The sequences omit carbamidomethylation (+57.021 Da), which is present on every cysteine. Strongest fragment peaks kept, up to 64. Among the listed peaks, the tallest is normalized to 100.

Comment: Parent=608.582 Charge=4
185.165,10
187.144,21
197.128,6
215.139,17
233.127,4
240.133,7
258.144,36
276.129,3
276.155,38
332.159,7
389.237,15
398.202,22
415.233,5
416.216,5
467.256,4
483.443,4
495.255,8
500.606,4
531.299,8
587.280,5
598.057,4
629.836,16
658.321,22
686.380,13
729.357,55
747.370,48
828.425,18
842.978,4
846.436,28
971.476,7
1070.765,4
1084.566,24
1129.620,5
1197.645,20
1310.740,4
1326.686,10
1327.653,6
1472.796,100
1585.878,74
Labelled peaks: y2 +EK at 276.16; y3 +I at 389.24; y9 at 1129.62; y10^2+ +E at 629.84; y11^2+ +L at 686.38; y12 +T at 1472.80; y13 +I at 1585.88; y14^2+ +V at 842.98; b4 at 416.22; b7 +PYA at 747.37; b8 +V at 846.44; y2-18 at 258.14; b4-18 at 398.20; b5-18 at 495.26; b6-18 at 658.32; b7-18 at 729.36; b8-18 at 828.43; internal-IT-28 at 187.14; internal-IT-18 at 197.13; internal-IT at 215.14; internal-APY at 332.16
Putative IDs:
1) ESKAPYAVITLENIRDEIIEK: 90%
PTMs: none
Calculated mass: 2430.3006 Da
Cleavages seen: 9 of 20
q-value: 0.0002
Measured neutral mass: 2430.299 Da
Order taken from the database: E1-A4, P5-A7, N13-I18, E20-K21

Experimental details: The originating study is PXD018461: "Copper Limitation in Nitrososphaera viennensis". Material from Nitrososphaera viennensis EN76 was analysed. Proteins were cut into peptides with trypsin. Instrument used: Q Exactive Plus. Multiply charged fragments may be listed at their singly charged m/z, since the data were charge-deconvoluted.